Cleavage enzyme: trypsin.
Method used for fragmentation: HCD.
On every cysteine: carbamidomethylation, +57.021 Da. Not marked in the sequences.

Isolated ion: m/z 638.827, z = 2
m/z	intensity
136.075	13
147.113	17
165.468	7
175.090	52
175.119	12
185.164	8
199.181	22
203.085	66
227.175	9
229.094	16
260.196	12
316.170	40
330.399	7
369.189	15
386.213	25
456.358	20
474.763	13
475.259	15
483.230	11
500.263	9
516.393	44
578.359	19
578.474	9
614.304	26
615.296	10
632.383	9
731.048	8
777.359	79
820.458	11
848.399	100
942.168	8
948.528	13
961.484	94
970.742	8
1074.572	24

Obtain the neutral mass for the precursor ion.
Neutral mass: 1275.639 Da; formula: (m/z − 1.00728) × 2.

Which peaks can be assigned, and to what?
175.119 → y1 +R
386.213 → y3 +PN
500.263 → y4 +N
614.304 → y5 +N
777.359 → y6 +Y
848.399 → y7 +A
961.484 → y8 +L
1074.572 → y9 +I
203.085 → b2 +AM
316.170 → b3 +I
369.189 → y3-NH3
483.230 → y4-NH3
175.090 → a2
199.181 → int IL-CO
227.175 → int IL
229.094 → int NN
136.075 → Imm-Y

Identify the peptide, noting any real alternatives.
AMILAYNNPNR
P(correct): 99%

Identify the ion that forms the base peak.
Peak m/z 848.399 -> y7: the last 7 residues (AYNNPNR), charge 1+.

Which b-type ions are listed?
b2 and b3.